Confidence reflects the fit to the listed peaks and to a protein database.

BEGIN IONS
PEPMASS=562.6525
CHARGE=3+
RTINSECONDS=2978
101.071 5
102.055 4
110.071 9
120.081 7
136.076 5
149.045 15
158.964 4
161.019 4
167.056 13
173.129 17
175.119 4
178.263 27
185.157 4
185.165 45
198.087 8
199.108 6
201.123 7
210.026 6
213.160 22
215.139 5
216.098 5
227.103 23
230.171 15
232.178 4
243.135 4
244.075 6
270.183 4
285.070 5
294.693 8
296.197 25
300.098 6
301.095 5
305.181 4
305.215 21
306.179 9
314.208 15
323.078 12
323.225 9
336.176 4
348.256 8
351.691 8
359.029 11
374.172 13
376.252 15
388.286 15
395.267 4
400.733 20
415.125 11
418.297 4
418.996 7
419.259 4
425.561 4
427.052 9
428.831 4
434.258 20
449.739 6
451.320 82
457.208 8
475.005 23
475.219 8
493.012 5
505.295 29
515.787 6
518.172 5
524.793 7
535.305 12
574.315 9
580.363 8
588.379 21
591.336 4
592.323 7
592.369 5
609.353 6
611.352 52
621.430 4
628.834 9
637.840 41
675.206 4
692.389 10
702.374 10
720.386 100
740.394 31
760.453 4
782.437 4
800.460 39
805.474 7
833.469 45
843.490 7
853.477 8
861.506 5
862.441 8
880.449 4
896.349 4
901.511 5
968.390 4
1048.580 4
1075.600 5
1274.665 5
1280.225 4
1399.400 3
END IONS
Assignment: (tmtpro)-AESQLLEC(cam)K(tmtpro)
Assignment confidence: almost certain, 99%
Lower-ranked matches: none
Modifications: a TMTpro tag on the N-terminus, carbamidomethylation on C8 and a TMTpro tag on K9 | Intensity explained: 37% | Bond coverage: 8 of 8 | From protein: Nucleoprotein TPR (Tpr, F6ZDS4) | Position in protein: 1194-1202 | Observed mass: 1684.936 Da | Order taken from the database: none
Fragment matches: [(720.39, "b4"), (451.32, "y1"), (611.35, "y2"), (833.47, "b5"), (740.39, "y3"), (505.30, "b2"), (305.22, "cleaved tag"), (376.25, "b1"), (702.37, "b4-H2O"), (692.39, "a4"), (306.18, "y2^2+"), (574.32, "b3-H2O"), (348.26, "a1"), (853.48, "y4"), (592.32, "b3"), (805.47, "a5"), (1075.60, "b7"), (101.07, "imm(Q)"), (591.34, "y7^2+"), (102.06, "imm(E)")]

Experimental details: Sample: Mus musculus. Sample details: material: heart. For digestion, trypsin was used. Instrument: Orbitrap Fusion Lumos, HCD.